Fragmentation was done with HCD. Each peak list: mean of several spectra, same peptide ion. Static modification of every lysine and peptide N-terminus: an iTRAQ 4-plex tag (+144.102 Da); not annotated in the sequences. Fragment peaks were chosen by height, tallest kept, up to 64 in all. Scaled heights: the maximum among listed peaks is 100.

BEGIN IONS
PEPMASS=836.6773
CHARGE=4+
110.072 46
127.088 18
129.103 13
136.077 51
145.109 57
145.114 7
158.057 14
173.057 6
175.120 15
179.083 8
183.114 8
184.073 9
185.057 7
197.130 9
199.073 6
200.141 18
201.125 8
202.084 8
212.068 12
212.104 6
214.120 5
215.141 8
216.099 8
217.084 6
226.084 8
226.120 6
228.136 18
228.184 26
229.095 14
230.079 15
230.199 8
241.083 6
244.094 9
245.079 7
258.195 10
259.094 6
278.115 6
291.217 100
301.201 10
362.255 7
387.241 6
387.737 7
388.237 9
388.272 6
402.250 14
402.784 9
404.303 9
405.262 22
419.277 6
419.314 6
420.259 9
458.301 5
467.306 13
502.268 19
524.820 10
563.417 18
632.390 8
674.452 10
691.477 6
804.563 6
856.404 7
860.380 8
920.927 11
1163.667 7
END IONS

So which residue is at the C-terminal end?
K, that is, lysine.

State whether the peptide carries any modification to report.
Modifications to report: none.

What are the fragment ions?
y1 +K: 291.217
y2 +K: 563.417
y3 +Q: 691.477
y4 +I: 804.563
y4²⁺: 402.784
y5²⁺ +E: 467.306
y6²⁺ +D: 524.820
y7 +D: 1163.667
b1 +I: 258.195
b2 +E: 387.241
b3 +D: 502.268
b6 +END: 860.380
b12²⁺: 856.404
b13²⁺ +E: 920.927
y3-NH3: 674.452
y5-H2O²⁺: 458.301
a1: 230.199
whole tag: 145.109

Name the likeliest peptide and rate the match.
IEDENDSSKFEEEINIDDEIQKK
P(correct): 99%

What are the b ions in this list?
b1, b2, b3, b6, b12 and b13.